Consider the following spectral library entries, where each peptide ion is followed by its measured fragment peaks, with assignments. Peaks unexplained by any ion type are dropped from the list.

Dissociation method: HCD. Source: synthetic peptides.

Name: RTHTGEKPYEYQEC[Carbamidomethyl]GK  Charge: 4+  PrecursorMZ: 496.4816
110.071|166 "immonium H";129.102|799 "y1-H2O"
130.087|120 "y1-NH3";133.043|166 "immonium C(cam)"
136.076|999 "immonium Y";147.113|202 "y1"
186.124|123 "y2-H2O";198.111|232 "b3^2+"
204.134|367 "y2";233.128|310 "int. PY-CO"
248.635|147 "b4^2+";258.156|143 "b2"
261.123|145 "int. PY";292.129|92 "int. YQ"
341.667|110 "b6^2+";364.165|608 "y3"
367.222|93 "a3";390.165|181 "int. PYE"
395.215|586 "b3";396.710|120 "b7-H2O^2+"
405.716|124 "b7^2+";475.199|329 "y4-H2O"
491.978|262 "prec-H2O^4+";492.229|522 "prec-NH3^4+"
493.208|565 "y4";535.775|94 "b9^2+"
591.289|177 "b10-H2O^2+";600.294|304 "b10^2+"
603.255|182 "y5-H2O";604.240|632 "y5-NH3"
621.267|393 "y5";664.318|118 "b6-H2O"
672.824|97 "b11-H2O^2+";681.824|151 "b11^2+"
682.328|435 "b6";784.330|481 "y6"
810.429|116 "b7";913.374|143 "y7"
1173.490|197 "y9"
Probability correct: 0.99